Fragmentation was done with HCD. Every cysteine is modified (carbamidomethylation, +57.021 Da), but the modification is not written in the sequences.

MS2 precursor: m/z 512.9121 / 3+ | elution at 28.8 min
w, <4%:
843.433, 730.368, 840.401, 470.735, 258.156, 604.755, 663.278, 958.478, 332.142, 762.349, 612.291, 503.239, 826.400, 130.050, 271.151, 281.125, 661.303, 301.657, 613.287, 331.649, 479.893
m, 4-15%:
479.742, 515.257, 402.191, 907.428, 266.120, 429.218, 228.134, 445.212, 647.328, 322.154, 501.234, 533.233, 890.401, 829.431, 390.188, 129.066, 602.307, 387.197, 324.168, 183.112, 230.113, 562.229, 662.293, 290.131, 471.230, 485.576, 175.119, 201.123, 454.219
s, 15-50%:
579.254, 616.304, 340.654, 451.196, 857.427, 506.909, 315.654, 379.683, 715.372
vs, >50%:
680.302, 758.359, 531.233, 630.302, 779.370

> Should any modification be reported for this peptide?
Yes, report oxidation on M11.

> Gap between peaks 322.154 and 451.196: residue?
The peaks are 129.042 apart, matching glutamate (E) with residue mass 129.043.

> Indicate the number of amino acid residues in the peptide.
The peptide has 12 residues.

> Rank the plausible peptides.
RNMEVQVTQEM[+15.9949]R
Probability correct: 0.99

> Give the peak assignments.
175.119 [y1], 183.112 [VT-H2O internal], 201.123 [VT internal], 228.134 [VQ internal], 230.113 [TQ internal], 258.156 [y2-CH4SO], 266.120 [b4++], 271.151 [b2], 281.125 [y4-H2O++], 290.131 [y4++], 315.654 [b5++], 322.154 [y2], 331.649 [y5-H2O++], 332.142 [y5-NH3++], 340.654 [y5++], 379.683 [b6++], 387.197 [y3-CH4SO], 390.188 [y6++], 402.191 [b3], 429.218 [b7++], 445.212 [y7-H2O++], 451.196 [y3], 454.219 [y7++], 470.735 [b8-H2O++], 471.230 [b8-NH3++], 479.742 [b8++], 503.239 [a4], 506.909 [parent-H2O+++], 515.257 [y4-CH4SO], 531.233 [b4], 562.229 [y4-NH3], 579.254 [y4], 602.307 [a5], 612.291 [b5-H2O], 616.304 [y5-CH4SO], 630.302 [b5], 662.293 [y5-H2O], 663.278 [y5-NH3], 680.302 [y5], 715.372 [y6-CH4SO], 730.368 [a6], 758.359 [b6], 762.349 [y6-NH3], 779.370 [y6], 829.431 [a7], 840.401 [b7-NH3], 843.433 [y7-CH4SO], 857.427 [b7], 890.401 [y7-NH3], 907.428 [y7], 958.478 [b8]

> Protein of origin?
C-Jun-amino-terminal kinase-interacting protein 3 (MAPK8IP3, Q9UPT6), residues 315 to 326.

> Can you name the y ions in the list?
y1, y2, y3, y4, y5, y6 and y7.